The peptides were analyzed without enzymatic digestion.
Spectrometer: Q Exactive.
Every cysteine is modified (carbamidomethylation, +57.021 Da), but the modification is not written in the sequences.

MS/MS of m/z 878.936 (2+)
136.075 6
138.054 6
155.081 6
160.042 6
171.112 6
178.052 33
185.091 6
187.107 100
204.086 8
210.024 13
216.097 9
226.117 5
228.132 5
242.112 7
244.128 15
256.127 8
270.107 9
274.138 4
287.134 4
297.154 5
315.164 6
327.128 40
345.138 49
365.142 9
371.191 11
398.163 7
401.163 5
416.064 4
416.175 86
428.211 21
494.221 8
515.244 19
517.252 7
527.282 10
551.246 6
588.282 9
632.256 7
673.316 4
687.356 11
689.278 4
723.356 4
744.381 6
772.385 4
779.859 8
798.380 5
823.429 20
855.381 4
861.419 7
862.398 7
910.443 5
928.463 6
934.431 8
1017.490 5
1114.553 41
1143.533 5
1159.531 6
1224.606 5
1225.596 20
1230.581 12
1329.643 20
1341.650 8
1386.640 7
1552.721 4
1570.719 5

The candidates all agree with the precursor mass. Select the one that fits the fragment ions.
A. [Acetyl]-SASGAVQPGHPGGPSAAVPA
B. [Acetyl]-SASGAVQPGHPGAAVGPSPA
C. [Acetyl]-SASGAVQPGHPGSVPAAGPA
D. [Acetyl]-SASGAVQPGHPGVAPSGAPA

Option B. Matched b and y ions by option: 8 for A, 14 for B, 10 for C and 8 for D.

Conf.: 99%
Fragment matches:
187.107: y2
274.138: y3
371.191: y4
428.211: y5
527.282: y6
823.429: y10
1114.553: y13
345.138: b4
416.175: b5
515.244: b6
934.431: b10
1159.531: b13
1230.581: b14
1329.643: b15
256.127: y3-18
1224.606: y14-18
1225.596: y14-17
270.107: b3-18
327.128: b4-18
398.163: b5-18
155.081: int. PG
171.112: int. AV
185.091: int. PS
216.097: int. ASG
226.117: int. QP
228.132: int. VQ
242.112: int. GPS
287.134: int. ASGA
297.154: int. PGAA
315.164: int. SGAV
517.252: int. PGHPGA